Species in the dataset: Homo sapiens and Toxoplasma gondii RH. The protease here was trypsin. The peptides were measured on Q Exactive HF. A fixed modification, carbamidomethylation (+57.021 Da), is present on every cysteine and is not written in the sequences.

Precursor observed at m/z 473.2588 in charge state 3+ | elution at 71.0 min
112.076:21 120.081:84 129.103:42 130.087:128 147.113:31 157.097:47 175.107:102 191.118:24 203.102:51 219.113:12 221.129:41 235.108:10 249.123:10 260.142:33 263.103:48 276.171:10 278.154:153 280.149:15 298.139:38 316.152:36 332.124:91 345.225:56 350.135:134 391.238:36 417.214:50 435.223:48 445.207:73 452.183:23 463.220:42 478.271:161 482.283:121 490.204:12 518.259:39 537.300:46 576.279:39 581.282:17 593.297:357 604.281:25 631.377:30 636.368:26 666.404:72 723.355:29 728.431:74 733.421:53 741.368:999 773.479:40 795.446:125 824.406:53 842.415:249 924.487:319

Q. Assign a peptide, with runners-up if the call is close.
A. FAFKEEALHAVR (confidence 99%)

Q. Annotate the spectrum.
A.
* 345.23 = y3
* 482.28 = y4
* 666.40 = y6
* 795.45 = y7
* 924.49 = y8
* 219.11 = b2
* 191.12 = a2
* 120.08 = F immonium

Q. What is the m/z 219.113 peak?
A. m/z 219.113 = b2; the first 2 residues (FA), charge 1+.

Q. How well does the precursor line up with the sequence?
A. m/z calculated: 473.2577. Resulting error: +2.2 ppm.